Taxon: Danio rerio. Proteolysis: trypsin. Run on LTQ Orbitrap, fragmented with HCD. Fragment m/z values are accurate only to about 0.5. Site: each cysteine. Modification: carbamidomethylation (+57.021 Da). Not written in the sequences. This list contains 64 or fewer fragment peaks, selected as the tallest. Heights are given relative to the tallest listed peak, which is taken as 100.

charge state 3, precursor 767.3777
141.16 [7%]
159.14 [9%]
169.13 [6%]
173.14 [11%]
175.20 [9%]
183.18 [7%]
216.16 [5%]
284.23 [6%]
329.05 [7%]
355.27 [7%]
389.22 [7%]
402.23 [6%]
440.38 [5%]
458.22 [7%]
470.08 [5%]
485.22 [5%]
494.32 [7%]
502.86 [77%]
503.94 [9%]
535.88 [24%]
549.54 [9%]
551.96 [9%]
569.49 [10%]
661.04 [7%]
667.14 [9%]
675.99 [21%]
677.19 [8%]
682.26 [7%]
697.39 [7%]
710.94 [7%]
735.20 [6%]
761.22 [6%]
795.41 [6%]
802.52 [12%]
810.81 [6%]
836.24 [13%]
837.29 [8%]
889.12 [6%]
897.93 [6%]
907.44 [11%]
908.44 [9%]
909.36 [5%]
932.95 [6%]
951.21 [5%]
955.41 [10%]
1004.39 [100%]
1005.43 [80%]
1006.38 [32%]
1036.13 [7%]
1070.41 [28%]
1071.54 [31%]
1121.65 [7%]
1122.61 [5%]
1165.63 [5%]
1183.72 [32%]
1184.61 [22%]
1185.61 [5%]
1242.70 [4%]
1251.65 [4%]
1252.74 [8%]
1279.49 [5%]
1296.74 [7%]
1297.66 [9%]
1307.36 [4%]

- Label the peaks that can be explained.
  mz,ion
175.20,y1
836.24,y7
907.44,y8
1004.39,y9
502.86,y9^2
173.14,b2
389.22,b4
955.41,b9
1070.41,b10
535.88,b10^2
1183.72,b11
1296.74,b12
697.39,b13^2
329.05,y3-NH3
1165.63,b11-H2O
458.22,a5
837.29,y7 isotope
1005.43,y9 isotope
1184.61,b11 isotope

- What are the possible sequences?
  TATDPEKVLDLIPACENSGNR, 0.99

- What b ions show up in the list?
  b2, b4, b9, b10, b11, b12 and b13.

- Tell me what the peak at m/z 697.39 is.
  You are looking at b13^2 at m/z 697.39, which corresponds to the first 13 residues (TATDPEKVLDLIP), charge 2+.

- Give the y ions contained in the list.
  y1, y7, y8 and y9.

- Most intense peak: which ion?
  The signal at m/z 1004.39 is annotated y9: the last 9 residues (PACENSGNR), charge 1+.